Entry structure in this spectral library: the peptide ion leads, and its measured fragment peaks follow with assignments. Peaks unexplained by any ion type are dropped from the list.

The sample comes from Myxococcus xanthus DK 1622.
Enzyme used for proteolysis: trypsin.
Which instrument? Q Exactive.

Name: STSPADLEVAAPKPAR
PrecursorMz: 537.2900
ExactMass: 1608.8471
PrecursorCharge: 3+
mzs: [141.10,143.08,161.09,169.10,171.08,175.12,187.07,189.09,258.11,284.12,343.21,445.59,526.25,568.36,583.83,619.35,639.39,667.88,710.43,809.50,938.54]
intensities: [27,42,49,27,100,43,49,44,55,57,38,50,24,100,37,46,52,53,81,51,37]
annotation: ["int(PA-28)","int(AA)","a2","int(PA)","b2-18","y1","int(AD)","b2","b3-18","int(PAD)","y3","y13(3+)","int(PADLE)","y5","y11(2+)","y12(2+)","y6","y13(2+)","y7","y8","y9"]
Est. probability: 99%

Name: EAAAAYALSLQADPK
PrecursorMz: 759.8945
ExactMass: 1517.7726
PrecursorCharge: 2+
mzs: [129.10,136.08,143.08,147.11,173.09,183.08,201.09,214.12,226.15,235.11,244.17,254.11,272.12,285.16,306.14,315.13,315.17,325.15,343.16,359.19,396.19,414.20,430.23,558.29,559.26,671.37,871.49,942.53,1105.59,1176.63,1247.66]
intensities: [11,18,20,9,21,15,45,22,11,11,100,37,65,12,16,11,9,49,34,9,30,19,12,12,10,13,41,56,53,33,13]
annotation: ["y1-18","imm(Y)","int(AA)","y1","a2","b2-18","b2","int(AAA)","y2-18","int(AY)","y2","b3-18","b3","int(AAAA)","int(AAY)","int(QAD)","a4","b4-18","b4","y3","b5-18","b5","y4","y5","b6-18","y6","y8","y9","y10","y11","y12"]
Est. probability: 99%

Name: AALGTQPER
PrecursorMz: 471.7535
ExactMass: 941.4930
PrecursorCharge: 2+
mzs: [70.07,74.06,84.05,86.10,101.07,115.09,131.08,143.08,143.12,159.08,171.11,175.12,335.17,384.19,391.71,401.21,529.27,630.32,669.33,687.34,800.43]
intensities: [12,7,8,100,7,28,26,26,8,23,11,25,7,6,7,33,8,12,8,50,14]
annotation: ["imm(P)","imm(T)","imm(E-18)","imm(L/I)","imm(Q)","a2","int(GT-28)","b2","int(LG-28)","int(GT)","int(LG)","y1","y6-18(2+)","y3-17","y7-18(2+)","y3","y4","y5","y6-18","y6","y7"]
Est. probability: 99%

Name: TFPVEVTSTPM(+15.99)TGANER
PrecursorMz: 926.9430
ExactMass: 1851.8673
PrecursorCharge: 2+
mzs: [169.13,175.12,197.13,221.13,229.12,249.12,326.17,330.17,346.18,425.24,526.29,556.28,574.29,655.35,793.87,802.88,827.40,891.40,992.44,1015.48,1079.48,1116.53,1180.52,1215.59,1279.60,1344.63,1391.62,1408.64,1507.71]
intensities: [65,12,59,41,6,24,100,4,7,40,19,6,4,6,4,13,38,82,18,26,49,37,77,18,27,14,5,28,5]
annotation: ["int(PV-28)","y1","int(PV)","a2","int(VE)","b2","int(PVE)","int(EVT)","b3","int(PVEV)","int(PVEVT)","b5-18","b5","b6-18","y15-18(2+)","y15(2+)","y8-64","y8","y9","y10-64","y10","y11-64","y11","y12-64","y12","y13-64","y13-17","y13","y14"]
Est. probability: 99%

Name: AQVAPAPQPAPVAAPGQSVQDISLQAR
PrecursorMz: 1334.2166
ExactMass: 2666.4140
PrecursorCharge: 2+
mzs: [200.10,226.12,299.17,339.20,370.21,374.21,394.21,396.22,507.30,538.30,562.30,574.33,687.42,763.41,931.50,953.01,1065.57,1149.62,1398.74,1399.74,1469.77,1470.77,1540.81,1541.81,1736.93,1737.93,1905.04]
intensities: [41,48,51,11,25,11,65,11,13,21,16,22,23,19,17,11,17,10,69,92,19,28,20,27,43,100,37]
annotation: ["b2","int(PQ)","b3","int(VAPA)","b4","y3","int(PAPQ)","int(QVAP)","int(PAPVAA)","b6","int(PAPQPA)","y5","y6","b8","b10","y19(2+)","y21(2+)","y23(2+)","y13","y13 13C","y14","y14 13C","y15","y15 13C","y17","b19","y19"]
Est. probability: 99%